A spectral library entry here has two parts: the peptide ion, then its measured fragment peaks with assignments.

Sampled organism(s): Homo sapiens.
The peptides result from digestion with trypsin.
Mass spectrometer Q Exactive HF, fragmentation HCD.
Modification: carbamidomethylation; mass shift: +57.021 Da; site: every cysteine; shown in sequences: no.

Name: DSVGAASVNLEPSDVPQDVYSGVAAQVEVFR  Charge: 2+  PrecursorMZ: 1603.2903
269.124, 44
322.189, 39 [y2]
351.170, 38
368.190, 40
412.182, 41 [b5-H2O]
421.257, 48 [y3]
501.234, 46 [b6]
550.297, 55 [y4]
570.252, 71 [b7-H2O]
588.264, 53 [b7]
649.368, 63 [y5]
669.319, 51 [b8-H2O]
777.424, 64 [y6]
801.373, 59 [b9]
848.459, 191 [y7]
883.447, 51
896.462, 49 [b10-H2O]
914.458, 164 [b10]
919.495, 278 [y8]
1025.500, 74 [b11-H2O]
1026.482, 68 [b11-NH3]
1075.589, 163 [y10]
1162.626, 204 [y11]
1325.677, 215 [y12]
1424.757, 254 [y13]
1425.743, 156
1764.891, 999 [y16]
1863.942, 157 [y17]
1864.971, 170
1865.930, 60
2163.106, 455 [y20]
2164.083, 857
2293.096, 128
2294.146, 129
2520.276, 68
Reliability: 0.99

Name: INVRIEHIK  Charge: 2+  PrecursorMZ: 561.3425
84.045, 81 [immonium E-H2O]
84.081, 466 [immonium K-NH3]
86.097, 999 [immonium L/I]
87.056, 27 [immonium N]
88.040, 37
91.905, 12
101.072, 55
101.108, 32 [immonium K]
102.055, 48 [immonium E]
110.072, 579 [immonium H]
112.087, 47 [immonium R-NH3]
113.071, 12
115.087, 36
120.081, 91
129.066, 13
129.102, 630 [y1-H2O]
130.086, 270 [y1-NH3]
133.043, 14
136.076, 141
141.102, 73
143.118, 77
147.113, 443 [y1]
155.118, 15
158.092, 36
159.077, 15
159.091, 16
167.094, 57
169.097, 71
173.092, 15
173.129, 13
175.119, 187
177.102, 14
178.053, 26
181.097, 39
183.113, 31
183.150, 25
186.124, 40
187.108, 32
193.097, 24
197.092, 28
199.108, 15
200.139, 28 [a2]
201.123, 56
204.134, 15
207.113, 15
208.955, 13
211.108, 12 [b2-NH3]
215.103, 30
223.155, 48 [internal-HI-CO]
226.118, 34
228.134, 68 [b2]
231.973, 24
233.165, 26
240.134, 29
242.186, 43 [y2-H2O]
244.130, 12
244.166, 27
251.150, 63 [internal-HI]
260.197, 172 [y2]
267.109, 27 [internal-EH]
306.182, 15
384.223, 16
397.256, 54 [y3]
409.753, 16
417.751, 354
431.749, 434 [b7++]
440.754, 12
474.293, 44
483.305, 50 [b4]
486.765, 16
488.289, 51 [b8++]
497.296, 51
504.798, 30 [y8++]
552.340, 14 [parent-H2O++]
552.832, 28 [parent-NH3++]
555.784, 15
596.388, 13 [b5]
620.304, 40
638.344, 13
666.303, 15
677.819, 15
678.331, 12
697.440, 58 [a6]
725.431, 374 [b6]
726.322, 41
734.839, 71
749.410, 16
762.383, 13
763.383, 15
783.846, 14
784.341, 38
792.353, 82
818.497, 24
834.498, 97 [a7]
845.461, 16 [b7-NH3]
862.489, 502 [b7]
947.577, 79 [a8]
975.572, 77 [b8]
993.583, 38
1008.587, 14 [y8]
Reliability: 0.99

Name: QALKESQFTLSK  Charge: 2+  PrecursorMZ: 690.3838
101.071, 85 [a1]
101.108, 50 [immonium K]
102.056, 48 [immonium E]
110.072, 166
120.081, 161 [immonium F]
129.067, 34
129.102, 999 [y1-H2O]
130.086, 146 [y1-NH3]
136.076, 49
138.056, 35
141.102, 220
143.117, 72
147.113, 219 [y1]
154.097, 64
155.081, 96
157.098, 46
157.135, 38 [internal-AL-CO]
169.097, 59
172.108, 119 [a2]
175.119, 140
182.092, 122 [b2-H2O]
185.128, 76 [internal-AL]
186.124, 64
187.144, 93 [internal-TL-CO]
200.103, 146 [b2]
204.135, 52
215.140, 73 [internal-TL]
216.134, 104 [y2-H2O]
217.083, 47 [internal-ES]
226.119, 86
226.156, 49
228.135, 42
234.145, 339 [y2]
240.134, 62
242.152, 42
242.187, 64 [internal-LK]
243.133, 72
244.132, 44
244.165, 201
251.151, 36
261.160, 35
284.199, 34
295.177, 60 [b3-H2O]
301.187, 121
313.187, 106 [b3]
326.176, 47
327.172, 37
329.194, 33
344.191, 44
347.229, 99 [y3]
355.199, 48
372.229, 39
448.277, 72 [y4]
499.265, 39
534.293, 84 [y9++]
541.299, 68
553.301, 89 [b5-NH3]
559.295, 34
562.320, 44
573.336, 43
591.334, 37
595.344, 62 [y5]
598.322, 77
616.300, 38
638.300, 51
638.816, 35
640.339, 33
672.368, 50
673.367, 60
681.375, 294 [parent-H2O++]
681.872, 442 [parent-NH3++]
705.357, 33
706.357, 56
758.450, 45
761.393, 95
780.411, 35
802.391, 41
810.431, 188 [y7]
834.428, 53
837.432, 47
863.430, 36
902.473, 56
902.987, 37
903.464, 43
913.450, 57
914.468, 48 [b8-H2O]
920.449, 44
921.452, 151
939.476, 168 [y8]
949.501, 34
984.486, 51
998.504, 34
1016.521, 38
1033.538, 38 [b9]
1034.528, 53
1067.571, 124 [y9]
1129.593, 37 [b10-NH3]
1134.573, 37
1135.584, 44
1180.662, 67 [y10]
Reliability: 0.99

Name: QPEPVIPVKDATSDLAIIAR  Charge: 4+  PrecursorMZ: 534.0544
157.134, 133 [internal-LA-CO]
158.093, 78 [y1-NH3]
169.133, 204 [internal-PV-CO]
175.119, 318 [y1]
181.097, 63
183.113, 15
185.129, 85 [internal-LA]
185.165, 18
186.123, 14
197.128, 132 [internal-PV]
199.180, 92 [internal-II-CO]
201.124, 47
208.108, 129 [b2-H2O]
209.092, 121 [b2-NH3]
211.144, 16 [internal-IP]
226.118, 20 [b2]
227.103, 120 [internal-PE]
227.176, 52 [internal-II]
229.131, 136 [y2-NH3]
236.666, 42 [y4++]
246.156, 241 [y2]
280.165, 79
298.176, 69
298.212, 45 [internal-LAI]
304.113, 14 [internal-TSD]
308.160, 13 [internal-EPV-H2O]
310.212, 59 [internal-PVI]
315.164, 33 [internal-KDA]
325.222, 55 [internal-PVK]
326.171, 18 [internal-EPV]
337.151, 57 [b3-H2O]
338.133, 99 [b3-NH3]
342.214, 86 [y3-NH3]
355.160, 70 [b3]
359.240, 911 [y3]
387.270, 21
393.251, 36
398.204, 36
398.695, 38
407.701, 57
416.212, 13 [internal-KDAT]
435.187, 46 [b4-NH3]
440.252, 56 [internal-PVKD]
455.298, 19 [y4-NH3]
472.324, 999 [y4]
490.178, 32
502.300, 45
505.279, 74
506.262, 409
511.289, 61 [internal-PVKDA]
526.807, 42
543.363, 838 [y5]
544.287, 17
551.280, 80 [b5]
578.821, 38 [b11-H2O++]
594.325, 20
600.259, 49
612.336, 99 [internal-PVKDAT]
615.381, 53
618.284, 75
618.356, 82
620.347, 20
624.373, 14
637.360, 18 [y12++]
646.355, 375 [b6-H2O]
656.446, 88 [y6]
664.367, 82 [b6]
681.354, 54
699.361, 18
717.344, 21
721.379, 44
721.865, 19
730.374, 246 [b14-H2O++]
732.361, 13
739.383, 40 [b14++]
771.476, 19 [y7]
778.376, 35
786.906, 14
796.380, 160
814.389, 455
842.477, 107 [b8-H2O]
843.482, 134
859.506, 77
860.496, 52 [b8]
882.472, 17
891.446, 14
899.486, 46
909.469, 53
927.479, 229
970.554, 22
981.508, 21
998.518, 68
1040.554, 17
1085.608, 19 [b10-H2O]
1086.596, 18
1123.602, 37
1145.615, 19 [y11]
1157.629, 42 [b11-NH3]
1252.638, 15
1460.726, 51 [b14-NH3]
Reliability: 0.99